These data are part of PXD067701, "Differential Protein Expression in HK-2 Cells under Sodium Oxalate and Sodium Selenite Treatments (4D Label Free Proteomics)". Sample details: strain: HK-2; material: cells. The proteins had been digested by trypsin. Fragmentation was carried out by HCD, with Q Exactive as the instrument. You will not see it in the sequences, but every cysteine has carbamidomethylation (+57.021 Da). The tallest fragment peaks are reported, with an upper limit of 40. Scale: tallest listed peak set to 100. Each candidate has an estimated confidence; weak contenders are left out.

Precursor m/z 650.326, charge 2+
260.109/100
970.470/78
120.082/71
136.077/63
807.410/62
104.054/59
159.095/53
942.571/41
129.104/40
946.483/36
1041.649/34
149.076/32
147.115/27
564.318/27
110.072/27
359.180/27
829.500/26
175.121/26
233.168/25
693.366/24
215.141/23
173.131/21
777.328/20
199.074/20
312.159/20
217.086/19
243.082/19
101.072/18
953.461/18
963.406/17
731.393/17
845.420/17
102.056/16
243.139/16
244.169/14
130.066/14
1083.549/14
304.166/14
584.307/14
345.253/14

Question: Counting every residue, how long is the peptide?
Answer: It contains 10 residues.

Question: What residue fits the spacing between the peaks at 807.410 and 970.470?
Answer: Subtraction gives 163.060, which matches the residue mass of tyrosine (Y) (163.063).

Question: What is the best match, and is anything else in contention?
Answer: ESIYNEFLER
Conf.: confident, 99%
Also possible: none

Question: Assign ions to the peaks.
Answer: {"175.121": "y1", "304.166": "y2", "564.318": "y4", "693.366": "y5", "807.410": "y6", "970.470": "y7", "1083.549": "y8", "217.086": "b2", "953.461": "y7-NH3", "199.074": "b2-H2O", "312.159": "b3-H2O", "102.056": "a1", "120.082": "immonium F", "136.077": "immonium Y"}

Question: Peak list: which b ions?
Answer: b2.

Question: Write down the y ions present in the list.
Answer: y1, y2, y4, y5, y6, y7 and y8.

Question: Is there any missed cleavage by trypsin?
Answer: No.